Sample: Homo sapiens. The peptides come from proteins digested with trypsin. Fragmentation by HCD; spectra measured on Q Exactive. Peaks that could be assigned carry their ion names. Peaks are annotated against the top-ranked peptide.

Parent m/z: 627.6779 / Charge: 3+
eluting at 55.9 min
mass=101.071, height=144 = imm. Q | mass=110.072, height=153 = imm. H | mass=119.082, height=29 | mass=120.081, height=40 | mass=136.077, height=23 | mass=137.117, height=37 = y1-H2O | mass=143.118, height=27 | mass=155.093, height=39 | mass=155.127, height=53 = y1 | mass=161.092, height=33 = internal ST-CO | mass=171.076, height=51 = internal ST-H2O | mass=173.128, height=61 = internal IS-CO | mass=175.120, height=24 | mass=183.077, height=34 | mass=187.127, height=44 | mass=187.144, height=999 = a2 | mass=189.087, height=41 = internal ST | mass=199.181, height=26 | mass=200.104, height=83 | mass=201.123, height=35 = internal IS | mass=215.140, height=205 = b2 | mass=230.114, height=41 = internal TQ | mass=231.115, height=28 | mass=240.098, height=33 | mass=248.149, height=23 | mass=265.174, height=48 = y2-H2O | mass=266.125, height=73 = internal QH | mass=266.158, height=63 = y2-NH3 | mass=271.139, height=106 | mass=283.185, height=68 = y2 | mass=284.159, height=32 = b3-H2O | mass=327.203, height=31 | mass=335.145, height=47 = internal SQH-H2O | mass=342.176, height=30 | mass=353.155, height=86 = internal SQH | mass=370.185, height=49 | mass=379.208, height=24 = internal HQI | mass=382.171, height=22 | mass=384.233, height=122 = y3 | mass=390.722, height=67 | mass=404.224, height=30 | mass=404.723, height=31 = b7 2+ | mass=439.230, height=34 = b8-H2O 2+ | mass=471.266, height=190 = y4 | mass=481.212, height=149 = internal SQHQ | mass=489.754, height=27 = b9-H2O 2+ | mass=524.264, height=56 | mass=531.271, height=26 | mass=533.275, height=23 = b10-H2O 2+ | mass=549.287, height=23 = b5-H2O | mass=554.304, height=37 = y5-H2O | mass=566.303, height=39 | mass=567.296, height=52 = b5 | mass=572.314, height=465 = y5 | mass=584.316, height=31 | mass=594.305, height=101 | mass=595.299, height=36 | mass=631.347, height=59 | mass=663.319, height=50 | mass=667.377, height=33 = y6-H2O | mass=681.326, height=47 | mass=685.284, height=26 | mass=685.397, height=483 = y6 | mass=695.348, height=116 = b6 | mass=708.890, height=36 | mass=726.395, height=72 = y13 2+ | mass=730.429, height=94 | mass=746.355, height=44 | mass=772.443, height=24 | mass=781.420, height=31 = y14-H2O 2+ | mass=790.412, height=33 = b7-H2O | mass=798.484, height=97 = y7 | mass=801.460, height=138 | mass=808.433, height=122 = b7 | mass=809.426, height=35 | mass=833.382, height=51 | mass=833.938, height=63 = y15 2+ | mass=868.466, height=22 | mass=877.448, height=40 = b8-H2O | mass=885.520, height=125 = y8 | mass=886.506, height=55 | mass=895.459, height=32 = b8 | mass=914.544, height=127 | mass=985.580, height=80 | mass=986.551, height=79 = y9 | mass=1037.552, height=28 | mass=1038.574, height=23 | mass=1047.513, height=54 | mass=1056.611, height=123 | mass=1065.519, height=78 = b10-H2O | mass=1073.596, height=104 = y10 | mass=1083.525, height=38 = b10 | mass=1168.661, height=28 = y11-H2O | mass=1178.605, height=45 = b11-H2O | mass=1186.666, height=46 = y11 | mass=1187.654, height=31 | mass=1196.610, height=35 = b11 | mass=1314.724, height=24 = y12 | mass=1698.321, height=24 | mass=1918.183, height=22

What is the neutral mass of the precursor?
Result 1880.012 Da; calc: (m/z − 1.00728) × 3.

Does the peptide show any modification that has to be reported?
Yes, it carries a heavy SILAC label on K17.

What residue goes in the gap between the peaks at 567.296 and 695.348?
Subtraction gives 128.052, which matches the residue mass of glutamine (Q) (128.059).

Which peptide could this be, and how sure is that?
TISQHQISTSIITSTQK(+8)
Confidence: 99%

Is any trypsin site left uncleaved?
No missed sites.